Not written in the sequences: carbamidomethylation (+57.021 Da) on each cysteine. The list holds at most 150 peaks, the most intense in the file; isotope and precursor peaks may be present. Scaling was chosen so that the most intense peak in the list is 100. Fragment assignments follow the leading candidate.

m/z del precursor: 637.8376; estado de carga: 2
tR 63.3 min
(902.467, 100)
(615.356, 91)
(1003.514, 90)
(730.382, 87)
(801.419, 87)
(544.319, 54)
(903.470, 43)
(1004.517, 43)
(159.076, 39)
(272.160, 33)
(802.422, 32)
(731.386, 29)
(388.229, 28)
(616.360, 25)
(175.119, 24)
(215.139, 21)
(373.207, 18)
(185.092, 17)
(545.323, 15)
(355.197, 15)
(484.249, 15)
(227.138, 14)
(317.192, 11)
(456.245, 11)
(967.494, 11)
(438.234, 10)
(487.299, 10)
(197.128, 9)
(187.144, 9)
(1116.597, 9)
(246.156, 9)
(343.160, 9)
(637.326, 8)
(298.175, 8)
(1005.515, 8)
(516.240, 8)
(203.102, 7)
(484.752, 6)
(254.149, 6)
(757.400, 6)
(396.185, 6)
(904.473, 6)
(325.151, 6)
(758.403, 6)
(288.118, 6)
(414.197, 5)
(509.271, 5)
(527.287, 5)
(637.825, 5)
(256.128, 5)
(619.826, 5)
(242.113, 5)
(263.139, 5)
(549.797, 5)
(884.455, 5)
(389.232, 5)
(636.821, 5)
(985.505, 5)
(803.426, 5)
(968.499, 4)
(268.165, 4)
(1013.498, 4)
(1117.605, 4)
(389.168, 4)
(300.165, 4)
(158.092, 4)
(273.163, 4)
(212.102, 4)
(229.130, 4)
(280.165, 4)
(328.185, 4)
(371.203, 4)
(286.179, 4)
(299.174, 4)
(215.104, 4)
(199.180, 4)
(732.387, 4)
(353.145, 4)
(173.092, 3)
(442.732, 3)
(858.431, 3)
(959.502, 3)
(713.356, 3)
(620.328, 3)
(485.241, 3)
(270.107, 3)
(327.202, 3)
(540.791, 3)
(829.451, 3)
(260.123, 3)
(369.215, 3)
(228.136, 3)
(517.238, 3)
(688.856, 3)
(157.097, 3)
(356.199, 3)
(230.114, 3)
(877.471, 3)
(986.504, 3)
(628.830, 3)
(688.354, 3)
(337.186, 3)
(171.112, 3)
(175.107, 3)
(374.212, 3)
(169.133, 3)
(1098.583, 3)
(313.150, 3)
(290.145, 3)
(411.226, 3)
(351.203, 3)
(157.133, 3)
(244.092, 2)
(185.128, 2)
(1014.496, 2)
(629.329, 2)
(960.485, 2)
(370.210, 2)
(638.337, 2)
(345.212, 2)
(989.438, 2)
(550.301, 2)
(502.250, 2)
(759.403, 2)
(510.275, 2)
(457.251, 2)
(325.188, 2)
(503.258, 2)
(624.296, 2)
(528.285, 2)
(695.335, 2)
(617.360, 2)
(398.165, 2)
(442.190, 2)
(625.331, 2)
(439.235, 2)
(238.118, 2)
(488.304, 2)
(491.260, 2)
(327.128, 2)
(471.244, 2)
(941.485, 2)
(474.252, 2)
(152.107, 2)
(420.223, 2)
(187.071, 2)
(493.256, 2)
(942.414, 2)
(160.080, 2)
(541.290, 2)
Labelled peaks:
- 175.119: y1 +R
- 246.156: y2 +A
- 317.192: y3 +A
- 388.229: y4 +A
- 487.299: y5 +V
- 544.319: y6 +G
- 615.356: y7 +A
- 730.382: y8 +D
- 801.419: y9 +A
- 902.467: y10 +T
- 1003.514: y11 +T
- 1116.597: y12 +L
- 159.076: b2 +SA
- 272.160: b3 +L
- 373.207: b4 +T
- 474.252: b5 +T
- 158.092: y1-NH3
- 229.130: y2-NH3
- 300.165: y3-NH3
- 371.203: y4-NH3
- 884.455: y10-H2O
- 442.732: y10-H2O²⁺
- 985.505: y11-H2O
- 493.256: y11-H2O²⁺
- 1098.583: y12-H2O
- 549.797: y12-H2O²⁺
- 254.149: b3-H2O
- 355.197: b4-H2O
- 456.245: b5-H2O
- 527.287: b6-H2O
- 345.212: a4
- 628.830: p-H2O²⁺
- 157.097: internal-GV
- 157.133: internal-AL-CO
- 171.112: internal-VA
- 173.092: internal-TA
- 175.107: internal-TT-CO
- 185.092: internal-TT-H2O
- 185.128: internal-AL
- 187.071: internal-AD
- 187.144: internal-LT-CO
- 197.128: internal-LT-H2O
- 203.102: internal-TT
- 215.139: internal-LT
- 244.092: internal-DAG
- 270.107: internal-TAD-H2O
- 288.118: internal-TAD
- 343.160: internal-DAGV
- 389.168: internal-TTAD
- 160.080: b2 13C
- 273.163: b3 13C
- 356.199: b4-H2O 13C
- 374.212: b4 13C
- 389.232: y4 13C
- 457.251: b5-H2O 13C
- 488.304: y5 13C
- 528.285: b6-H2O 13C
- 545.323: y6 13C
- 550.301: y12-H2O²⁺ 13C
- 616.360: y7 13C
- 617.360: y7 13C2
- 629.329: p-H2O²⁺ 13C
- 731.386: y8 13C
- 732.387: y8 13C2
- 802.422: y9 13C
- 803.426: y9 13C2
- 903.470: y10 13C
- 904.473: y10 13C2
- 986.504: y11-H2O 13C
- 1004.517: y11 13C
- 1005.515: y11 13C2
- 1117.605: y12 13C
Top hit: SALTTADAGVAAAR
Probability: 0.99
Modifications: none; Monoisotopic mass: 1273.6626 Da; Residues whose order the peaks leave open: S1-A2

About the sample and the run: Species in the dataset: Alteromonas macleodii and Ruegeria pomeroyi DSS-3. Conditions of this sample: strain: DSS-3; material: cells; medium: acetate. Peptides were generated by digestion with trypsin. Recorded on Orbitrap Fusion.